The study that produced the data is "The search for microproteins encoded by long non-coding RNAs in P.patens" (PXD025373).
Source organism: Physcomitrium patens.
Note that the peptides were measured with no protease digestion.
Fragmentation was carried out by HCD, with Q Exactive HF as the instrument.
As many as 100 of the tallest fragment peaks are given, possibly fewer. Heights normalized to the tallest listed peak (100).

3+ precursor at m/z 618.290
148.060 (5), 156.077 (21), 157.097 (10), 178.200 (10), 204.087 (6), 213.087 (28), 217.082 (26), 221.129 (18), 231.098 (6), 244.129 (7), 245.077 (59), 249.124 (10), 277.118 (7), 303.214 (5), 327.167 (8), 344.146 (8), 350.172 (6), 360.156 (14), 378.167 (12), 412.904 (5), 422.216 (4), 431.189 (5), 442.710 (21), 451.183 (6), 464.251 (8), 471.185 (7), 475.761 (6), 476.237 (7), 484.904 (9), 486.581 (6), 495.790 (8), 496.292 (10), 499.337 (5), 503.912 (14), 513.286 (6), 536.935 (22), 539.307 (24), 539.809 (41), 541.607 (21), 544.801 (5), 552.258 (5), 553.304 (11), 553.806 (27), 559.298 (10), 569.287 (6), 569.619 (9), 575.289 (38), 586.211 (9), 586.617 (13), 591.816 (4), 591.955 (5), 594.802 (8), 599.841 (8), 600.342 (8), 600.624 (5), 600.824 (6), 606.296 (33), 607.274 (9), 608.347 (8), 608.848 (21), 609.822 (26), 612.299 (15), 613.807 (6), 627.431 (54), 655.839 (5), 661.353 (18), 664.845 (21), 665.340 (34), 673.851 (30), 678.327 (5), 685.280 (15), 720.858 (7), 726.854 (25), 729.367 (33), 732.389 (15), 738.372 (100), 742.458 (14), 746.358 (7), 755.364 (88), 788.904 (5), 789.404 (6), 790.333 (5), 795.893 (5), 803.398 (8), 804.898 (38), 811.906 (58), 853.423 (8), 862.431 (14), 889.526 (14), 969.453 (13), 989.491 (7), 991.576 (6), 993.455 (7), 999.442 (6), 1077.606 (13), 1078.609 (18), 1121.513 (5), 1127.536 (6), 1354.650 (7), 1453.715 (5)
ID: DEVGPEVKDAKVDDAEH - 0.99
Modified residues: none
Molecular formula: C77H121N21O32
Theoretical neutral mass: 1851.8487 Da
Share of listed intensity explained: 26%
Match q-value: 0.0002
Labelled peaks:
156.077 → y1 +H
471.185 → y4 +DAE
586.211 → y5 +D
685.280 → y6 +V
442.710 → y8++ +AK
999.442 → y9 +D
1127.536 → y10 +K
613.807 → y11++ +V
678.327 → y12++ +E
726.854 → y13++ +P
755.364 → y14++ +G
503.912 → y14+++
804.898 → y15++ +V
536.935 → y15+++
245.077 → b2 +DE
344.146 → b3 +V
969.453 → b9
746.358 → y14-H2O++
795.893 → y15-H2O++
217.082 → a2